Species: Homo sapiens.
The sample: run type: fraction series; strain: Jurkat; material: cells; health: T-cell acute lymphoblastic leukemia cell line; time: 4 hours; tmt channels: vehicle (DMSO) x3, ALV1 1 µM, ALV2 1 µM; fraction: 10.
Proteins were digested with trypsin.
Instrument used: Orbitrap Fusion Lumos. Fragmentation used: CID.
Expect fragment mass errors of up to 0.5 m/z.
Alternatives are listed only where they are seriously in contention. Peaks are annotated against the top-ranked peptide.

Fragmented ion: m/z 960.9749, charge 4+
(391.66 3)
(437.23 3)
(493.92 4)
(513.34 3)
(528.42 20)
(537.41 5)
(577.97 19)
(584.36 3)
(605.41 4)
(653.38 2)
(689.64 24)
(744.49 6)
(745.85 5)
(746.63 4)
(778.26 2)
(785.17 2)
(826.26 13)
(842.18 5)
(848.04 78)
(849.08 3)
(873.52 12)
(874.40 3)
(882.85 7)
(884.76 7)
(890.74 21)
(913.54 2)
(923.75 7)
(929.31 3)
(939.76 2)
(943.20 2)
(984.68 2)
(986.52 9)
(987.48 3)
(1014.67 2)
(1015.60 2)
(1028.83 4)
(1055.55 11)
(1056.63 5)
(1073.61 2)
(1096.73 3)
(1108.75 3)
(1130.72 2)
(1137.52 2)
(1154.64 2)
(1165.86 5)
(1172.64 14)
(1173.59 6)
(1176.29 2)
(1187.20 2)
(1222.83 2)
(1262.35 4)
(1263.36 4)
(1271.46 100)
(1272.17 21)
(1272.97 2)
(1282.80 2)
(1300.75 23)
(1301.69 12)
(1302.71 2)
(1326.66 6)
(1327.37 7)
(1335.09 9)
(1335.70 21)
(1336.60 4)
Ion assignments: b3 513.34, b4 584.36, y9 2+ 605.41, y11 2+ 689.64, b5 744.49, y13 2+ 826.26, y21 3+ 848.04, b6 873.52, b6 isotope 874.40, y22 3+ 890.74, y7 984.68, b7 986.52, b7 isotope 987.48, y16 2+ 1028.83, b8-H2O 1055.55, b8-H2O isotope 1056.63, b8 1073.61, y17 2+ 1108.75, y19 2+ 1165.86, b9 1172.64, b9 isotope 1173.59, b19 2+ 1176.29, y20 2+ 1222.83, y21 2+ 1271.46, b21-H2O 2+ 1272.17, b10-H2O 1282.80, b10 1300.75, b10 isotope 1301.69, y22 2+ 1335.09
Proposed sequence: [TMT6plex]-APDAC[Carbamidomethyl]ELSVQPNGGC[Carbamidomethyl]EYLC[Carbamidomethyl]LPAPQISSHSPK[TMT6plex] (99%)
Mods: a TMT 6/10/11-plex tag on the N-terminus, carbamidomethylation on C5, carbamidomethylation on C15, carbamidomethylation on C19 and a TMT 6/10/11-plex tag on K31
Bonds covered: 17 of 30
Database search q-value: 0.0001
Taxon: Homo sapiens
Observed mass: 3839.870 Da
Order taken from the database: A1-D3, E16-L18, P21-A22, P23-Q24, I25-K31